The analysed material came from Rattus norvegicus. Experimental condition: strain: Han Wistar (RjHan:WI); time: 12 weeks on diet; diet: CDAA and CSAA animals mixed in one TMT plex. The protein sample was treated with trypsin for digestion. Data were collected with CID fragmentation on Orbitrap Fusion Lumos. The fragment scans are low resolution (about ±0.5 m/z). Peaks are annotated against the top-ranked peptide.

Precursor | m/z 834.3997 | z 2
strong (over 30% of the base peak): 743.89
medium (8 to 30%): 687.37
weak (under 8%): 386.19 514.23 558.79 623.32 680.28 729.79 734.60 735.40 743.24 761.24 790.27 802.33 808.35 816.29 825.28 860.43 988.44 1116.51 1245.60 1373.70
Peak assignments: 680.28 = y5, 808.35 = y6, 761.24 = b5, 860.43 = b6, 988.44 = b7, 1116.51 = b8, 1245.60 = b9, 1373.70 = b10, 687.37 = b10^2
Interpretation: (+229.16)-AEDSEVQQEQIY [99%]
PTMs: a TMT 6/10/11-plex tag on the N-terminus
Elemental formula: C68[13C]4H111N16[15N]O28
Calculated monoisotopic mass: 1666.7889 Da
Share of listed intensity explained: 27%
Bond coverage: 6 of 11
Termini: one end was not made by the enzyme